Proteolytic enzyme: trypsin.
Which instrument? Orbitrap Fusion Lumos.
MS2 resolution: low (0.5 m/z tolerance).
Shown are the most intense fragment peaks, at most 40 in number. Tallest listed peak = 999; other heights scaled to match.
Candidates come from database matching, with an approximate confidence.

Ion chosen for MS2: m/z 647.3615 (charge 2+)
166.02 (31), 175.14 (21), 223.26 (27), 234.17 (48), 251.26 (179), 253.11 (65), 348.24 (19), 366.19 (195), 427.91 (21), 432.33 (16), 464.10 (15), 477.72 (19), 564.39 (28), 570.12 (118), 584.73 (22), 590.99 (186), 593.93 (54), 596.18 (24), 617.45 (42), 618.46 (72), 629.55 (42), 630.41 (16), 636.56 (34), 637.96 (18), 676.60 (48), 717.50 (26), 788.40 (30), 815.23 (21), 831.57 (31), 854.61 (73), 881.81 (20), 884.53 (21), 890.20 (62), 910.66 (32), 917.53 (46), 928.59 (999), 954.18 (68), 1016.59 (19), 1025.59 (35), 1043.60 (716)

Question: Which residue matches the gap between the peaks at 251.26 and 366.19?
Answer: They sit 114.93 apart, and that matches aspartate (D) (residue mass 115.03).

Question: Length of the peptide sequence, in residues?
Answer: 11 amino acid residues.

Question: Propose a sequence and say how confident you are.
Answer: LHDPTLSLLER [firm]

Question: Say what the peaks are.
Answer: 175.14 = y1, 223.26 = a2, 234.17 = b2-NH3, 251.26 = b2, 348.24 = b3-H2O, 366.19 = b3, 564.39 = b5, 590.99 = y10²⁺, 617.45 = y5, 831.57 = y7, 910.66 = y8-H2O, 928.59 = y8, 1025.59 = y9-H2O, 1043.60 = y9

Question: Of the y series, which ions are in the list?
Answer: y1, y5, y7, y8, y9 and y10.

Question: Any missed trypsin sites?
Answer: No missed cleavages.